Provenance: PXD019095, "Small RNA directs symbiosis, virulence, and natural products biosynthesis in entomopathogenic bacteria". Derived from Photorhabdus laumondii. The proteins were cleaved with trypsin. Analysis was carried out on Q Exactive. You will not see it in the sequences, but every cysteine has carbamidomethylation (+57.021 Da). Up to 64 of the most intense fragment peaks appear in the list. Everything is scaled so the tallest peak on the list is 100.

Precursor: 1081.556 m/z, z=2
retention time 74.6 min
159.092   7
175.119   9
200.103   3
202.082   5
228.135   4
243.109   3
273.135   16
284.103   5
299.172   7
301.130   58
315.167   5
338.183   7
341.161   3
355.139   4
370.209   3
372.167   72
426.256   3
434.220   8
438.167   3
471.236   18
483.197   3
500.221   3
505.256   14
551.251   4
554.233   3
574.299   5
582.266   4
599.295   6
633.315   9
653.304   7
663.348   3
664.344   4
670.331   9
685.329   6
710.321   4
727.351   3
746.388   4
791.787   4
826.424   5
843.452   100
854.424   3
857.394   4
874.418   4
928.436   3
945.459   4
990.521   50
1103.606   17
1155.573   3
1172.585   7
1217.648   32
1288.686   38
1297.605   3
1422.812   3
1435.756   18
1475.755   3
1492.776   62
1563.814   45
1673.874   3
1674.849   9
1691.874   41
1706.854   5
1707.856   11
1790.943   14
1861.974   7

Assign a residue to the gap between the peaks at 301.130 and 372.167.
Taking the difference yields 71.037, in agreement with alanine (A), residue mass 71.037.

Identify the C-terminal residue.
It is arginine (R).

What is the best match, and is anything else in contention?
NWAVQAGFANLFPLQACVR (99%)

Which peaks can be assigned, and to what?
y1 175.119, y3 434.220, y4 505.256, y5 633.315, y7 843.452, y8 990.521, y9 1103.606, y10 1217.648, y11 1288.686, y12 1435.756, y13 1492.776, y14 1563.814, y15 1691.874, y16 1790.943, y17 1861.974, b2 301.130, b3 372.167, b4 471.236, b5 599.295, b6 670.331, b7 727.351, b8 874.418, b9 945.459, b11 1172.585, y7-NH3 826.424, y13-NH3 1475.755, y15-NH3 1674.849, b2-NH3 284.103, b3-NH3 355.139, b5-NH3 582.266, b6-NH3 653.304, b7-NH3 710.321, b8-NH3 857.394, b9-NH3 928.436, a2 273.135, internal QA 200.103, internal VQ 228.135, internal AVQ 299.172, internal AVQA 370.209, immonium W 159.092

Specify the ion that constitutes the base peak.
m/z: 843.452 | Ion: y7 | Description: the last 7 residues (PLQACVR), charge 1+